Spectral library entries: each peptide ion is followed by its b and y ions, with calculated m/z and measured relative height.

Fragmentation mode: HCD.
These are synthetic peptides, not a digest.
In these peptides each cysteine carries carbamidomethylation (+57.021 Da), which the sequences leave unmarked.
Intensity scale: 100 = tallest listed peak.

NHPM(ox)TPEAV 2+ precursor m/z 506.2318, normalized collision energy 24
823.3403; 100% b7
894.3774; 96% b8
189.1234; 43% y2
118.0863; 39% y1
597.2449; 26% b5
447.6924; 25% b8++
412.1738; 16% b7++
415.2187; 10% y4
252.1091; 3% b2
347.6525; 2% b6++
496.1973; 2% b4
760.3546; 2% y7

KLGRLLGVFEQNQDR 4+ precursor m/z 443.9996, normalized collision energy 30
419.2871; 100% b8++
492.8213; 54% b9++
532.2474; 49% y4
557.3426; 36% b10++
418.2045; 33% y3
290.1459; 23% y2
175.1190; 17% y1
837.5669; 13% b8
369.7529; 11% b7++
660.3060; 9% y5
621.3719; 8% b11++
738.4985; 6% b7
681.4770; 5% b6
341.2421; 3% b6++
984.6353; 3% b9
266.6273; 2% y4++
330.6566; 2% y5++
568.3929; 2% b5
209.6059; 1% y3++
242.1863; 1% b2
455.3089; 1% b4
678.3933; 1% b12++
1113.6779; 1% b10

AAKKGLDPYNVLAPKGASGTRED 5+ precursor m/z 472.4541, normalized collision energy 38
792.3483; 100% y8
509.2516; 58% y10++
460.7253; 37% y9++
529.7851; 29% b10++
920.4432; 24% y9
472.7636; 22% b9++
544.7702; 21% y11++
684.4039; 19% b7
664.2897; 18% y6
577.2576; 15% y5
735.3268; 15% y7
472.2477; 13% y14+++
134.0448; 12% y1
391.2320; 11% b8++
342.7056; 9% b7++
1017.4960; 8% y10
143.0815; 7% b2
569.3770; 7% b6
579.3193; 7% b11++
601.3122; 6% y12++
781.4567; 5% b8
944.5200; 5% b9
200.1394; 4% b4++
419.1885; 4% y3
520.2361; 4% y4
1058.5629; 3% b10
271.1765; 2% b3
399.2714; 2% b4
456.2929; 2% b5

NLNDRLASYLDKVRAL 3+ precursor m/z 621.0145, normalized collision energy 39
701.4304; 100% y6
586.4035; 81% y5
458.3085; 49% y4
817.4547; 49% y14++
814.5145; 37% y7
884.4584; 26% b8
359.2401; 19% y3
228.1343; 13% b2
1047.5217; 13% b9
613.3052; 11% b5
702.9197; 11% y12++
132.1019; 10% y1
351.2189; 10% y6++
1064.6099; 10% y9
293.7054; 9% y5++
407.7609; 9% y7++
797.4265; 9% b7
873.9967; 9% y15++
977.5778; 8% y8
1135.6470; 8% y10
726.3893; 6% b6
760.4332; 6% y13++
203.1390; 4% y2
1275.6328; 3% b11
489.2926; 2% y8++
532.8086; 2% y9++
865.4708; 2% b15++
1248.7311; 2% y11
307.1562; 1% b5++
363.6983; 1% b6++

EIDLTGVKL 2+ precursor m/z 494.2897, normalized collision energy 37
260.1969; 100% y2
517.3344; 43% y5
416.2867; 27% y4
745.4454; 24% y7
630.4185; 10% y6
359.2653; 8% y3
132.1019; 6% y1
243.1339; 5% b2
358.1609; 5% b3
858.5295; 1% y8

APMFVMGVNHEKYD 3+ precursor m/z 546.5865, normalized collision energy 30
669.8110; 100% y11++
735.3312; 55% y12++
546.7426; 54% y9++
169.0972; 52% b2
596.2768; 51% y10++
1092.4779; 34% y9
961.4374; 32% y8
297.1081; 31% y2
481.2223; 20% y8++
805.3475; 17% y6
403.1774; 14% y6++
691.3046; 14% y5
1191.5463; 14% y10
425.2031; 13% y3
346.1559; 10% y5++
554.2457; 10% y4
300.1376; 8% b3
783.8576; 8% y13++
134.0448; 7% y1
447.2061; 6% b4
671.3257; 6% b12++
904.4159; 4% y7
1338.6147; 4% y11
734.3364; 3% b7

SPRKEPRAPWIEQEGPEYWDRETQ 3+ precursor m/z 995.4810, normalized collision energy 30
598.3307; 100% b5
533.2678; 83% y4
1194.0562; 67% y19++
724.3939; 50% b12++
852.9445; 50% b14++
1280.5542; 50% y10
426.2459; 33% b7++
994.5029; 33% b17++
1226.5876; 33% b20++
147.0764; 17% y1
341.1932; 17% b3

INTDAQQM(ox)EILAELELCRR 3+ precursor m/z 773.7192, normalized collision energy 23
1046.5117; 100% y17++
995.9879; 50% y16++
938.4744; 45% y15++
228.1343; 41% b2
902.9559; 41% y14++
838.9266; 30% y13++
1103.5332; 23% y18++
329.1819; 11% b3
444.2089; 11% b4
774.8973; 9% y12++
515.2460; 5% b5
643.3046; 5% b6

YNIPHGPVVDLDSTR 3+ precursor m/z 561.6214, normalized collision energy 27
706.3366; 100% y6
278.1135; 99% b2
646.8333; 91% y12++
478.2256; 82% y4
703.3754; 62% y13++
598.3069; 52% y11++
591.3097; 48% y5
760.3968; 40% y14++
363.1987; 35% y3
878.4519; 29% b8
805.4050; 27% y7
1058.5476; 18% y10
546.7773; 14% b10++
391.1976; 13% b3
1092.5472; 13% b10
439.7296; 8% b8++
977.5203; 7% b9
1001.5262; 7% y9
296.1585; 6% y5++
403.2061; 6% y7++
501.2667; 5% y9++
175.1190; 4% y1
625.3093; 4% b5
682.3307; 4% b6
904.4734; 4% y8
276.1666; 3% y2
353.6719; 3% y6++
489.2638; 3% b9++
529.7775; 3% y10++
1292.6593; 3% y12
341.6690; 2% b6++
660.8328; 2% b12++
1195.6066; 2% y11
313.1583; 1% b5++

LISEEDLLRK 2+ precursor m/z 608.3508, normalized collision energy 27
989.5262; 100% y8
495.2667; 72% y8++
227.1754; 42% b2
551.8088; 27% y9++
773.4516; 13% y6
644.4090; 11% y5
529.3820; 10% y4
902.4942; 9% y7
314.2074; 7% b3
303.2139; 5% y2
147.1128; 4% y1
416.2980; 4% y3
451.7507; 3% y7++
687.3196; 3% b6
1069.5887; 3% b9
1102.6102; 3% y9
443.2500; 2% b4
535.2980; 2% b9++
387.2294; 1% y6++
572.2926; 1% b5